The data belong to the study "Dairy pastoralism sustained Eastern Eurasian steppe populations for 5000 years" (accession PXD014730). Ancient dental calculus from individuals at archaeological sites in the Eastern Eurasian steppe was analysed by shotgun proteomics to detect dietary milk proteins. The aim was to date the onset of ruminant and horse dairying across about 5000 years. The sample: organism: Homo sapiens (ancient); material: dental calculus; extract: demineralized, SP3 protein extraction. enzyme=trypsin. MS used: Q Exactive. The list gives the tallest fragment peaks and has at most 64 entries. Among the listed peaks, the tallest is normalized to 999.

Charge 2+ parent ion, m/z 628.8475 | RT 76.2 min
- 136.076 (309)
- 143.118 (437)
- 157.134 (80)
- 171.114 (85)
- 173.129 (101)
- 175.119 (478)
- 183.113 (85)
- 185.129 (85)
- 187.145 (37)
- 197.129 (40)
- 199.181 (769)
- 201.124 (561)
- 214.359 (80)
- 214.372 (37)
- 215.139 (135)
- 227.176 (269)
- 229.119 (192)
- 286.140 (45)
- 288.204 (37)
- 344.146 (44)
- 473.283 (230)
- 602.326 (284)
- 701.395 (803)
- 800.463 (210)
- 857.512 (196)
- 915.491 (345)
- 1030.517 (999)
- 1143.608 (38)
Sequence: LLDDVVEALGGR
Match probability: 0.99
PTMs: none; Monoisotopic mass: 1255.6772 Da; Precursor mass error: +2.6 ppm; Bond coverage: 8 of 11; Precursor neutral mass: 1255.680 Da
Peaks accounted for:
  143.118 LG-CO internal
  157.134 AL-CO internal
  171.114 LG internal
  175.119 y1+
  185.129 AL internal
  199.181 a2+
  201.124 LD-CO internal
  227.176 b2+
  229.119 LD internal
  344.146 LDD internal
  473.283 y5+
  602.326 y6+
  701.395 y7+
  800.463 y8+
  915.491 y9+
  1030.517 y10+
  1143.608 y11+